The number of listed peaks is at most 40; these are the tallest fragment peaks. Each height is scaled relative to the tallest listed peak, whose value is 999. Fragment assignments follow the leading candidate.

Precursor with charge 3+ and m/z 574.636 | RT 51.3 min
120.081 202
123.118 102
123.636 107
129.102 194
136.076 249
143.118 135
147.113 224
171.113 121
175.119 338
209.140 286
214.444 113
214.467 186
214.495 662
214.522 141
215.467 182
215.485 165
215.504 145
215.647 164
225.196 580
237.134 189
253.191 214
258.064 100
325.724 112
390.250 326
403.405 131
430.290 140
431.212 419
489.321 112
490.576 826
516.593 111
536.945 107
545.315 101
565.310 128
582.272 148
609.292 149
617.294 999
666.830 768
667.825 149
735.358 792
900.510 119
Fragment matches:
int(VA-CO): 143.118
int(VA): 171.113
y1: 175.119
int(HV-CO): 209.140
y3^2: 215.647
a2: 225.196
int(HV): 237.134
b2: 253.191
b3: 390.250
y3: 430.290
y7^2: 431.212
b4: 489.321
y13^3: 490.576
y4: 545.315
y11^2: 617.294
y12^2: 666.830
y13^2: 735.358
Putative peptide: (+26)-LLHVAVSDSNDDVRR
How sure: 0.85
Next best: other (0.15)
Share of listed intensity explained: 62% | Bond coverage: 7 of 14 | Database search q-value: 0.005 | Source protein: 26S proteasome regulatory subunit RPN2 (RPN2, P32565) | Position in protein: 571-585 | Species: Saccharomyces cerevisiae | Precursor neutral mass: 1720.886 Da

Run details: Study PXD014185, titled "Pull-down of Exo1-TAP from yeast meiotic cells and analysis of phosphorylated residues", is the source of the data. The sample was taken from Saccharomyces cerevisiae. Conditions of this sample: strain: VBD2070; material: meiotic cells; genotype: ndt80 deletion, Exo1-TAP, inducible CDC5; treatment: CDC5 induction; time: 8 h 15 min in meiosis (1 h 15 min after CDC5 induction); medium: sporulation medium; extract: Exo1-TAP pull-down, excised gel band. The peptides come from proteins digested with trypsin. How were the spectra acquired? On Q Exactive HF-X, using HCD.